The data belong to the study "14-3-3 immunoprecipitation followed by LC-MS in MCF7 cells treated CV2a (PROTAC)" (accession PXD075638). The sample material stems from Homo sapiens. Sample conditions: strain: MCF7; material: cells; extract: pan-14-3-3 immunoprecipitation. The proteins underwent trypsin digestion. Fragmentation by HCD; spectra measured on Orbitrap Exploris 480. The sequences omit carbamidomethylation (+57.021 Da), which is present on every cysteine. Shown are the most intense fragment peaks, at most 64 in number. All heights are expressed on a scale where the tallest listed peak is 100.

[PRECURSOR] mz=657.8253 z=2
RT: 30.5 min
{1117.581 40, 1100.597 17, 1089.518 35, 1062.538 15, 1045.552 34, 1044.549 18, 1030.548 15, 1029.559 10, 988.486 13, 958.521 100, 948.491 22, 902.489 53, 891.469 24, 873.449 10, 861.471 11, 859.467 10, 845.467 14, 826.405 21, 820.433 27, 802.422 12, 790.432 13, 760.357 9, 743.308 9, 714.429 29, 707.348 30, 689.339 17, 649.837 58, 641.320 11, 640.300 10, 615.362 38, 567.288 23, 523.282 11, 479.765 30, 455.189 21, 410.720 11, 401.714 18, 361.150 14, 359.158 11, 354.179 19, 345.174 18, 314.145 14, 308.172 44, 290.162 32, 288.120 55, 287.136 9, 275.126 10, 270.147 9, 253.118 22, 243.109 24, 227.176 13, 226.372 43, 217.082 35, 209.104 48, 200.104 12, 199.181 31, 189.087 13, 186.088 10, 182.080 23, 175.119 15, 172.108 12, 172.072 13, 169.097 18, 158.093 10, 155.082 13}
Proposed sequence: HAVPTNSLAGNAY
Est. probability: 0.99
PTMs: none; Elemental formula: C57H87N17O19; Calculated monoisotopic mass: 1313.6364 Da; Error: -0.3 ppm; Intensity explained: 33%; Bond coverage: 8 of 12; Source protein: Forkhead box protein K1 (FOXK1, P85037); Residues whose order the peaks leave open: H1-A2, P4-S7
Interpreted peaks:
m/z 209.10: b2
m/z 308.17: b3
m/z 1089.52: y11-NH3
m/z 290.16: b3-H2O
m/z 707.35: b7
m/z 820.43: b8
m/z 891.47: b9
m/z 243.11: int AGN
m/z 182.08: y1
m/z 567.29: b12++
m/z 253.12: y2
m/z 948.49: b10
m/z 354.18: b7++
m/z 345.17: b7-H2O++
m/z 401.71: b8-H2O++
m/z 689.34: b7-H2O
m/z 1062.54: b11
m/z 314.15: int AGNA
m/z 802.42: b8-H2O
m/z 410.72: b8++